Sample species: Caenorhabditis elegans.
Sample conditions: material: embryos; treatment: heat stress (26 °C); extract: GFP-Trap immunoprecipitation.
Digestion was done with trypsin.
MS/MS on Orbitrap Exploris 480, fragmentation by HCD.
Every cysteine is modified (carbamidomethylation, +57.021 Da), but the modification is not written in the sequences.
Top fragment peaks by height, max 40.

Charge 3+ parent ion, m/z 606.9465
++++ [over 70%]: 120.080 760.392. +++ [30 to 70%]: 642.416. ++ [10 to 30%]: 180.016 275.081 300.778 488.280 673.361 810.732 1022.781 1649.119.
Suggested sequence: NCYFPMFVSNAALER
Reliability: probable, 90%
Modified residues: only the fixed ones; Calculated mass: 1817.8229 Da; Precursor mass error: -2.9 ppm; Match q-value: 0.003; From protein: proline--tRNA ligase (pars-1, Q22620); Residues: 150-164; Taxon: Caenorhabditis elegans; Neutral mass: 1817.818 Da; Residues the ladder does not order: N1-C2, Y3-V8, N10-A11, A12-R15
Fragment annotation: 488.28 is y4 | 673.36 is y6 | 760.39 is y7 | 275.08 is b2 | 120.08 is imm. F